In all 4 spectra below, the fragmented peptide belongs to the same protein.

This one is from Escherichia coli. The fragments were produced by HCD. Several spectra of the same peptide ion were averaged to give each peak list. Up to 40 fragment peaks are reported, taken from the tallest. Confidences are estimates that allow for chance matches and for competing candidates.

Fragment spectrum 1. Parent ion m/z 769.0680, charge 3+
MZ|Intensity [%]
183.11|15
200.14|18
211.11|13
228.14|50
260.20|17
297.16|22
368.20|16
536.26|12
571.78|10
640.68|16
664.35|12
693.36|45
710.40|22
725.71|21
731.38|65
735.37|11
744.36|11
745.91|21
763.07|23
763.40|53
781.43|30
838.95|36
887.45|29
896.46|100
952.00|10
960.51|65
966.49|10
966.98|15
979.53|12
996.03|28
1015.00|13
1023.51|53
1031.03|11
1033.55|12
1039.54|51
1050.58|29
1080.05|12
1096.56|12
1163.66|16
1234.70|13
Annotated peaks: y17++ 896.46, y18++ 960.51, y21+++ 731.38, prec-NH3+++ 763.40, b20++ 1023.51, y20++ 1039.54, b2 228.14, y20+++ 693.36, y16++ 838.95, y15++ 781.43, y9 1050.58, y17-H2O++ 887.45, y19++ 996.03, prec-H2O+++ 763.07, y13++ 710.40, b3-H2O 297.16, y14++ 745.91, a2 200.14, y2 260.20, b4-H2O 368.20, y10 1163.66, b19++ 13C 966.98, b2-NH3 211.11, b20-NH3++ 1015.00, y11 1234.70, y9-NH3 1033.55, b11++ 536.26, y21++ 1096.56, y19+++ 664.35, y8 979.53, b21++ 1080.05, b7 744.36, y20-NH3++ 1031.03, b12++ 571.78, y18-NH3++ 952.00, b19++ 966.49
Likeliest peptide: INSAKDDAAGQAIANRFTSNIK (prob. 0.99)

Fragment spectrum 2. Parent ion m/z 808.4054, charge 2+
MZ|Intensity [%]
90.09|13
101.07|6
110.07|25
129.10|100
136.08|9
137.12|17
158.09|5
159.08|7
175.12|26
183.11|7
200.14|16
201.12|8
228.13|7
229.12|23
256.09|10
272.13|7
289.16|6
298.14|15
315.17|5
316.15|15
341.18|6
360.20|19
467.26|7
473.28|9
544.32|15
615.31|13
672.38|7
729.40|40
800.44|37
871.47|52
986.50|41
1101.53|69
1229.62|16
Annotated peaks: y11 1101.53, y9 871.47, y10 986.50, y7 729.40, y8 800.44, y1 175.12, b2 229.12, y3 360.20, y12 1229.62, internal-AK 200.14, b3-H2O 298.14, b3 316.15, y5 544.32, y12++ 615.31, y4 473.28, a2 201.12, y2-NH3 272.13, y6 672.38, internal-SA 159.08, y2 289.16, imm(Q) 101.07, y1-NH3 158.09, internal-AKD 315.17
Likeliest peptide: IN[Deamidated]SAKDDAAGQAIANR (prob. 0.99)

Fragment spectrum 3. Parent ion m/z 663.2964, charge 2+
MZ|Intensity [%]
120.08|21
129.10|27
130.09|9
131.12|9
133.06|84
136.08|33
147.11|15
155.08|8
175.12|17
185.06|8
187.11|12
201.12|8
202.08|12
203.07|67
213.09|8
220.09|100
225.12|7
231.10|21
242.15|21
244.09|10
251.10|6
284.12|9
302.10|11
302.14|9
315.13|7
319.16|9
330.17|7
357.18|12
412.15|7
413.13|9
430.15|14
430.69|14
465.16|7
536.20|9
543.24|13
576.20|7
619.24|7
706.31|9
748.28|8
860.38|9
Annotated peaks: y2 220.09, y1 133.06, y2-NH3 203.07, imm(Y) 136.08, b2 242.15, internal-TE 231.10, internal-QDAD 430.15, b5 543.24, b3 357.18, internal-VS 187.11, y2-H2O 202.08, internal-DAD 302.10, internal-QD 244.09, y3-NH3 302.14, y3 319.16, b8-H2O 860.38, b6 706.31, internal-TE-H2O 213.09, b2-NH3 225.12, internal-TEV 330.17, internal-DADY 465.16, internal-QDA 315.13
Likeliest peptide: IQDADYATEVSN (prob. 0.99)

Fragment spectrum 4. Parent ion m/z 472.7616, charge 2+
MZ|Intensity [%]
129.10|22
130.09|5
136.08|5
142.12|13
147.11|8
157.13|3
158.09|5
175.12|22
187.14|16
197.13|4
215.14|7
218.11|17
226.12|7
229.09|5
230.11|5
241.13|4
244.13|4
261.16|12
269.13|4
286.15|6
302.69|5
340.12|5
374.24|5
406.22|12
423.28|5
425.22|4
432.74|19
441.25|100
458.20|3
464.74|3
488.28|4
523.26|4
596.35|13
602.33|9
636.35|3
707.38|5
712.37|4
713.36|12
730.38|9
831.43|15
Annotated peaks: y1-H2O 129.10, a2 187.14, y7 831.43, y2 261.16, y6-NH3 713.36, y6 730.38, y5 602.33, y1 147.11, b2 215.14, y3 374.24, y1-NH3 130.09, y4 488.28, b2-H2O 197.13, y2-NH3 244.13, internal-TQNN 458.20
Likeliest peptide: ITQNNINK (prob. 0.99)

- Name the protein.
  Flagellin (fliC, P04949).

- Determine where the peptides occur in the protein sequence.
  ITQNNINK (13-20), INSAKDDAAGQAIANR (38-53), INSAKDDAAGQAIANRFTSNIK (38-59), IQDADYATEVSN (456-467).

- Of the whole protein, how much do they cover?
  8% coverage, from 42 of 498 residues.